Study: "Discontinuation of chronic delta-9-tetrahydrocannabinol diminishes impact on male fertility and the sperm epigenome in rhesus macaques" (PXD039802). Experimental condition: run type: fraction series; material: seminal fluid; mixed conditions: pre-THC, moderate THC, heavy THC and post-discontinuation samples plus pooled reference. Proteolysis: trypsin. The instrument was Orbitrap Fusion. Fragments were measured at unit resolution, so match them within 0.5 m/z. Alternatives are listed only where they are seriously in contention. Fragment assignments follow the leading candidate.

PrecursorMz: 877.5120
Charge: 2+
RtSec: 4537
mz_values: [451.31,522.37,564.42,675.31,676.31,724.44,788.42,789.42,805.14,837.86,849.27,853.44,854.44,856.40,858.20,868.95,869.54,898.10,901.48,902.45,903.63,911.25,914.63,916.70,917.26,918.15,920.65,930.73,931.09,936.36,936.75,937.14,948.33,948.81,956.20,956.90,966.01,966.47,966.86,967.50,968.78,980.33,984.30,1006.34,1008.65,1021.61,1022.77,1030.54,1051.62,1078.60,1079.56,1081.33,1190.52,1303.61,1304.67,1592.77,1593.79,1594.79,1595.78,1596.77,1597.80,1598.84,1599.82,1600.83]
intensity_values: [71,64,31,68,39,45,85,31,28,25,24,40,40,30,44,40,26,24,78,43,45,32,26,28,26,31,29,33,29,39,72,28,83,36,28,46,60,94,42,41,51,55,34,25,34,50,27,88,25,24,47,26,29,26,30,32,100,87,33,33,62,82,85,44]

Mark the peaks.
451.31: y1 +K[TMTpro]
564.42: y2 +L
724.44: y3 +C[Carbamidomethyl]
853.44: y4 +E
966.47: y5 +I
1079.56: y6 +I
675.31: b4
788.42: b5 +I
901.48: b6 +I
1030.54: b7 +E
1190.52: b8 +C[Carbamidomethyl]
1303.61: b9 +L
676.31: b4 13C
789.42: b5 13C
902.45: b6 13C

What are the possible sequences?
{"[TMTpro]-GNAQIIEC[Carbamidomethyl]LK[TMTpro]": "99%"}